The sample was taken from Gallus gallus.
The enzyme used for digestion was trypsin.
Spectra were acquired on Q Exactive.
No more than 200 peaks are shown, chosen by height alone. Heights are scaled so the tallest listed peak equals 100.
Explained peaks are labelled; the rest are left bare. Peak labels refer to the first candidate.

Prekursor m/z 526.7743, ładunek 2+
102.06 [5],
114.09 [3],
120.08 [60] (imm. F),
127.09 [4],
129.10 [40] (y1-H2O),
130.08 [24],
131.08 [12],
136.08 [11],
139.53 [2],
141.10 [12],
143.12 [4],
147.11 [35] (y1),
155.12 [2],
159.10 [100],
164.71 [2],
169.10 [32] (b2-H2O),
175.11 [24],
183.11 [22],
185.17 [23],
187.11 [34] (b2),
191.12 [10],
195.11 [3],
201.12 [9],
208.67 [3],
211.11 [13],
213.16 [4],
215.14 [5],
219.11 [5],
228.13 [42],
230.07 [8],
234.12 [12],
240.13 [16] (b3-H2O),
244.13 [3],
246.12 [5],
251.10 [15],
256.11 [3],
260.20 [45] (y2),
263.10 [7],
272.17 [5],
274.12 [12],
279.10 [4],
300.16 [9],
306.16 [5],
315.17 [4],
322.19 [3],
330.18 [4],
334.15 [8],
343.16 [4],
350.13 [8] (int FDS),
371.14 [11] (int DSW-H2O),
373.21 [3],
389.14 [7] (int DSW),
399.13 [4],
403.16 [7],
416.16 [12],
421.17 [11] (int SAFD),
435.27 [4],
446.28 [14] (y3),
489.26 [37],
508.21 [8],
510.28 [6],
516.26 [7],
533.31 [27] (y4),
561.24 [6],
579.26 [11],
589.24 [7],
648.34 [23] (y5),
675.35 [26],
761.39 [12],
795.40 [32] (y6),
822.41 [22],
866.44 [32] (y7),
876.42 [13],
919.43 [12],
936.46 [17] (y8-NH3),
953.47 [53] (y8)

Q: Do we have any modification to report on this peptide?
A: No, there is none to report.

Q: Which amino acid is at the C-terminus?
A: K, that is, lysine.

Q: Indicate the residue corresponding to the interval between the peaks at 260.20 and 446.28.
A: A difference of 186.08 is observed; it matches tryptophan (W), residue mass 186.08.

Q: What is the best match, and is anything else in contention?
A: VSAFDSWIK (prob. 99%)

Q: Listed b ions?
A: b2.